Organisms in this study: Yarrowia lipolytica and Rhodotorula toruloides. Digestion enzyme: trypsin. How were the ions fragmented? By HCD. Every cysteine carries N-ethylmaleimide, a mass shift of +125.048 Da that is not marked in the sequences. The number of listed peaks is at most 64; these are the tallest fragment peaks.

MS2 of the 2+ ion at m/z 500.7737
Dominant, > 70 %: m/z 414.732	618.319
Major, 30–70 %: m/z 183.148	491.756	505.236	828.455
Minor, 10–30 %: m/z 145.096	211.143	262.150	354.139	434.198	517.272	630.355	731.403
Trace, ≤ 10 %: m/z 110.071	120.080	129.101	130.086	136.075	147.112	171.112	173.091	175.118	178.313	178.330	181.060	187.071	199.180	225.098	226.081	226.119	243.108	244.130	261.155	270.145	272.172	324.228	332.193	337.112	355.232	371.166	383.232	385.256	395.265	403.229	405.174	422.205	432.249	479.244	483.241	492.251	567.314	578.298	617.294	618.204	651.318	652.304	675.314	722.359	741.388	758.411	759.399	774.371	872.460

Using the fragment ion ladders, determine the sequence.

The neutral mass of the precursor (m/z 500.7737, 2+) is 999.533 Da.

y ladder as read from the C-terminus, with water plus a proton (19.018) as the base:
y1 175.118: +156.100 = R
y2 262.150: +87.032 = S
y4 434.198: +172.048 = a gap consistent with D + G
y5 505.236: +71.038 = A
y6 618.319: +113.083 = L/I
y7 731.403: +113.084 = L/I
y8 828.455: +97.052 = P
Going from the last y ion to the whole peptide (MH+): 172.09 = a gap consistent with A + T

The b series goes from the N-terminus, and its starting value is a proton (1.007):
b2 173.091: +172.084 = a gap consistent with A + T
b3 270.145: +97.054 = P
b4 383.232: +113.087 = L/I

These steps get as far as <gap 172.084>PLLA<gap 172.048>SR, leaving the gaps open. L stands for leucine or isoleucine, which have the same mass.

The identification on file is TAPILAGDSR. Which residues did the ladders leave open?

Gap 172.084 -> TA (172.085)
Gap 172.048 -> GD (172.048)
Its calculated mass is 999.535 Da, and the precursor gives 999.533.

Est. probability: 0.99
Fragment matches: 145.096 (a2+), 173.091 (b2+), 175.118 (y1+), 183.148 (internal PI-CO), 211.143 (internal PI), 262.150 (y2+), 270.145 (b3+), 324.228 (internal PIL), 355.232 (a4+), 383.232 (b4+), 395.265 (internal APIL), 414.732 (y8++), 434.198 (y4+), 505.236 (y5+), 567.314 (internal PILAGD), 618.319 (y6+), 731.403 (y7+), 828.455 (y8+)